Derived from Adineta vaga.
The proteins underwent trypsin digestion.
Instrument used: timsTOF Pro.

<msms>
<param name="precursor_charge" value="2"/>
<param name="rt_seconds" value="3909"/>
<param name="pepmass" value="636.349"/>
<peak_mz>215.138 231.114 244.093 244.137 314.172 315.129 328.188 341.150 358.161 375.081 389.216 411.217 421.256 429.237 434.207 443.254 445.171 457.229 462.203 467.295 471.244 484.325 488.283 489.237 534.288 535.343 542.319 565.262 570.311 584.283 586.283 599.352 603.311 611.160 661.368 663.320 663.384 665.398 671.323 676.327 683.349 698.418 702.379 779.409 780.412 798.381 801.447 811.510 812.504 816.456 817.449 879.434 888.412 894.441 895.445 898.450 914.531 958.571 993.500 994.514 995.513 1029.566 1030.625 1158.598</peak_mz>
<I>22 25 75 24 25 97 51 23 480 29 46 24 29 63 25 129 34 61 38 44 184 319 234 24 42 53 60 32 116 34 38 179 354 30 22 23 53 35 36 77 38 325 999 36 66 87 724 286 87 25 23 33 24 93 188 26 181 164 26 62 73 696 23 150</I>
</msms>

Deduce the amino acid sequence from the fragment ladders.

The neutral mass calculated from the precursor m/z 636.349 and charge 2+ is 1270.683 Da.

y series, C-terminal end first, starting from the mass of water plus a proton (19.018):
y(n) 389.216: +370.198 = an unread stretch
y(n) 488.283: +99.067 = V
y(n) 603.311: +115.028 = D
y(n) 702.379: +99.068 = V
y(n) 801.447: +99.068 = V
y(n) 914.531: +113.084 = L/I
y(n) 1029.566: +115.035 = D
y(n) 1158.598: +129.032 = E
Step from the final y ion to the whole peptide (MH+): 113.09 = L/I

b series, reading in from the N-terminus, initial value a proton (1.007):
b(n) 358.161: +357.154 = an unread stretch
b(n) 471.244: +113.083 = L/I
b(n) 570.311: +99.067 = V

Sequence with mass gaps: LEDLVVDV{370.198}. Any L could be I.

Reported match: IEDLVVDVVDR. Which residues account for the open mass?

VDR weighs 370.196, for the gap of 370.198.
The peptide's calculated mass is 1270.677 Da.

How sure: 99%
Ion assignments:
- 215.138: a2+
- 314.172: internal VVD
- 328.188: internal DLV
- 358.161: b3+
- 389.216: y3+
- 443.254: a4+
- 457.229: internal EDLV
- 471.244: b4+
- 488.283: y4+
- 542.319: a5+
- 570.311: b5+
- 586.283: y5-NH3+
- 603.311: y5+
- 702.379: y6+
- 801.447: y7+
- 914.531: y8+
- 1029.566: y9+
- 1158.598: y10+